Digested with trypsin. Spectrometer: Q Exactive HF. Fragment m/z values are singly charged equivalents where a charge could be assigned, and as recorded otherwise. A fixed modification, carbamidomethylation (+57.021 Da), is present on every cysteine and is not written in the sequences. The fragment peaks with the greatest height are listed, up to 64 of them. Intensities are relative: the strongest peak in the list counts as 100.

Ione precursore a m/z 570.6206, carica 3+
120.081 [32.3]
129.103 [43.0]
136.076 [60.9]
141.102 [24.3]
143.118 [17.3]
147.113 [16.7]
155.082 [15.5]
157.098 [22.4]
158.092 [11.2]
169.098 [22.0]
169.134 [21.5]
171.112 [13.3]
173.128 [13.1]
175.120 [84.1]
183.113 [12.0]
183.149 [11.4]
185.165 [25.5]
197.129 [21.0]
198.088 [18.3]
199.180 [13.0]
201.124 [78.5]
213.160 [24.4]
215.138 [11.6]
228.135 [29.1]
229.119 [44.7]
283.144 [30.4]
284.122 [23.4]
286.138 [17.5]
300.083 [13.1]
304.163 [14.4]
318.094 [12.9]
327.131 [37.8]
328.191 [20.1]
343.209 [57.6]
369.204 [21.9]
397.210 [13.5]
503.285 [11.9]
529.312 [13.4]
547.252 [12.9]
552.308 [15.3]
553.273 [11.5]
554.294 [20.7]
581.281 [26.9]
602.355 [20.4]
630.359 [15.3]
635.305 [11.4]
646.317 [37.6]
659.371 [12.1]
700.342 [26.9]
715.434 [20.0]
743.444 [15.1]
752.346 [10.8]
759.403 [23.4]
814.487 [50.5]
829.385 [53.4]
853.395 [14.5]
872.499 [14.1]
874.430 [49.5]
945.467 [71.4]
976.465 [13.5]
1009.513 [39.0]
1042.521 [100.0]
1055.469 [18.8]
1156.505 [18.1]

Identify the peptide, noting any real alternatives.
1) DIVILTSDTGNPDHGR | 0.99

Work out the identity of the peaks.
y1 = 175.120 | y3 = 369.204 | y5 = 581.281 | y7 = 752.346 | y8 = 853.395 | y10 = 1055.469 | y11 = 1156.505 | y12++ = 635.305 | b2 = 229.119 | b3 = 328.191 | y1-NH3 = 158.092 | a2 = 201.124 | internal NPD = 327.131

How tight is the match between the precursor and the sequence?
Against the calculated m/z of 570.6200, the error is +1.1 ppm.

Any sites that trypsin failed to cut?
No.